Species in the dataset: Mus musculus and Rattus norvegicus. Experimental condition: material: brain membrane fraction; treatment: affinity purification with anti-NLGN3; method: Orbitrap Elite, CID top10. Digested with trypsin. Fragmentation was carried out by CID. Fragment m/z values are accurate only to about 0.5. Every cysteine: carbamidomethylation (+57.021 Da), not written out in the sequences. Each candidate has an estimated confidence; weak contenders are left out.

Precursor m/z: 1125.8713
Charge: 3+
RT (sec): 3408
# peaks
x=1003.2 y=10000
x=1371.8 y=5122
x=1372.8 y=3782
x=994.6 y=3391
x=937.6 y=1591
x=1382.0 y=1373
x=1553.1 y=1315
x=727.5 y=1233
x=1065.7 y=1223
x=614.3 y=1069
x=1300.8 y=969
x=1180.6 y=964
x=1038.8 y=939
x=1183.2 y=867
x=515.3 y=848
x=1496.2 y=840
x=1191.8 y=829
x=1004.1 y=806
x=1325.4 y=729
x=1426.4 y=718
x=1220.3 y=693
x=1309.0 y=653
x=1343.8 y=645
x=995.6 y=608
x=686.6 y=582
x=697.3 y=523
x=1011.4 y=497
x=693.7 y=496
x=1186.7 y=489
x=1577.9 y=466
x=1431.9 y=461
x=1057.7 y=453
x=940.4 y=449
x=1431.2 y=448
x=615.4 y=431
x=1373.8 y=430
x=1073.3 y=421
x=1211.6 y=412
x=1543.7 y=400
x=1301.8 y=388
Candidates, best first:
1. RPAISPAYSNENAPGSWNGDQ(-nh3)DAGPLLVENPR (confidence 20%)
2. RPAISPAYSNENAPGSWN(-nh3)GDQDAGPLLVENPR (confidence 15%)
What each peak is for the leading candidate: 515.3 = y4, 614.3 = y5, 615.4 = y5 isotope, 686.6 = b13 2+, 727.5 = y6, 937.6 = y8, 994.6 = y9, 995.6 = y9 isotope, 1003.2 = y19 2+, 1038.8 = y20 2+, 1057.7 = b10, 1065.7 = y10, 1180.6 = y11, 1186.7 = b11, 1191.8 = b23 2+, 1220.3 = b24 2+, 1300.8 = b12, 1301.8 = b12 isotope, 1325.4 = b26 2+, 1343.8 = a13, 1371.8 = b13, 1372.8 = b13 isotope, 1382.0 = b27 2+, 1426.4 = y27 2+, 1431.2 = b28 2+, 1553.1 = b30 2+ or y30-H2O 2+, 1577.9 = y15